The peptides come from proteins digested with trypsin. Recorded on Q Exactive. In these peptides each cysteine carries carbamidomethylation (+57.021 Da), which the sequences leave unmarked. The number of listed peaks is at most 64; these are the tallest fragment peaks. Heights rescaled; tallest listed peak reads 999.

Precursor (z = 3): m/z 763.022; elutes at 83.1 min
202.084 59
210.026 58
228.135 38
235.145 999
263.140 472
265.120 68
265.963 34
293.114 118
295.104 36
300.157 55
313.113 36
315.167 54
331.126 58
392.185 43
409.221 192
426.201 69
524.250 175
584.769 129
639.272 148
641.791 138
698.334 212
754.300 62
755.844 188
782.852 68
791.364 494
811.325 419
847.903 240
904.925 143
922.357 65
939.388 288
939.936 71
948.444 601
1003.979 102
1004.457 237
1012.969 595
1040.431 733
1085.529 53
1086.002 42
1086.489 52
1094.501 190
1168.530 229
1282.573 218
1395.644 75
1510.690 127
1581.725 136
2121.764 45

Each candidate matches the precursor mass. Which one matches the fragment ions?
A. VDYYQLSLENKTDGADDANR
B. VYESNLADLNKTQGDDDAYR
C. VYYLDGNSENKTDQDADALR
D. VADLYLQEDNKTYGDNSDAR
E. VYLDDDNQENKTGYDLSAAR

Option: B; peptide: VYESNLADLNKTQGDDDAYR. Counting the matched b and y ions gives 1 for A, 25 for B, 5 for C, 1 for D and 3 for E.

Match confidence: 0.99
Peak annotations: 235.145 is a2, 1040.431 is y9, 948.444 is y17^2, 1012.969 is y18^2, 791.364 is y14^2, 263.140 is b2, 811.325 is y7, 939.388 is y8, 847.903 is y15^2, 1004.457 is y18-NH3^2, 1168.530 is y10, 1282.573 is y11, 698.334 is y12^2, 409.221 is y3, 1094.501 is y19^2, 755.844 is y13^2, 524.250 is y4, 639.272 is y5, 904.925 is y16^2, 641.791 is y11^2, 1581.725 is y14, 584.769 is y10^2, 1510.690 is y13, 293.114 is internal-YE, 1395.644 is y12, 939.936 is b17^2, 782.852 is y14-NH3^2, 265.120 is internal-YE-CO, 922.357 is y8-NH3, 754.300 is y6, 202.084 is internal-SN, 331.126 is internal-ESN, 300.157 is internal-LAD, 315.167 is internal-SNL, 392.185 is b3, 228.135 is internal-NL